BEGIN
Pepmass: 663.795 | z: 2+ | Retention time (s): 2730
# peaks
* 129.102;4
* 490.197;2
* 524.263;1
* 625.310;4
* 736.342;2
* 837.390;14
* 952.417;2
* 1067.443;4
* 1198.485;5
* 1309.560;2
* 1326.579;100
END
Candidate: KMDDPDYWRT (0.99)
Molecular formula: C58H83N15O19S
Calculated monoisotopic mass: 1325.5710 Da
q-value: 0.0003
From protein: Ribosome biogenesis protein BOP1 (BOP1, Q14137)
Residues: 175-184
Protein's organism: Homo sapiens
Measured neutral mass: 1325.575 Da
Order not shown by the fragments: P5-D6, Y7-T10
Matched peaks: 490.197 = b4 | 625.310 = y4 | 837.390 = y6 | 952.417 = y7 | 1067.443 = y8 | 1198.485 = y9 | 1326.579 = parent

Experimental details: The sample derives from Homo sapiens. HLA-I complexes from SK-N-MC/HLA-A*02:01 cells were immunoprecipitated (bb7.2 then w6/32) and acid-eluted. Peptides were fractionated on monolithic C18 RP-HPLC into pools, then analysed label-free on an Orbitrap Fusion. The experiment did not involve protease digestion of the sample. What were the spectra measured on? Orbitrap Fusion.